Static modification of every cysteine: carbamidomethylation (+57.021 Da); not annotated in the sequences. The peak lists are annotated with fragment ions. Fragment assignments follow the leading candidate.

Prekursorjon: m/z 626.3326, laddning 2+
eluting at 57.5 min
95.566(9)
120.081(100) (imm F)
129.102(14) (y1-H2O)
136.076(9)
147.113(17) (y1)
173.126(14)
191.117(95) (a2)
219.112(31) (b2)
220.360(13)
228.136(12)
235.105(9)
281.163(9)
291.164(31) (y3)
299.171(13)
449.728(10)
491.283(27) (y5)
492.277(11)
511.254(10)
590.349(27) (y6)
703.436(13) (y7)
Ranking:
#1 AFSDGALVSISGK	0.99
Modified residues: none
Calculated mass: 1250.6507 Da
Mass error: -0.0 ppm
Bonds covered: 6 of 12
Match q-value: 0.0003
Source protein: Penicillin-binding protein 2B (pbp2b, Q75Y87)
Residues: 608-620
Taxon: Streptococcus pneumoniae
Precursor neutral mass: 1250.651 Da

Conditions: The material is from Streptococcus pneumoniae TIGR4. Sample details: strain: TIGR4; material: purified 70S ribosome; extract: in-gel trypsin digest, three gel slices. Cleavage enzyme: trypsin. MS used: Q Exactive HF.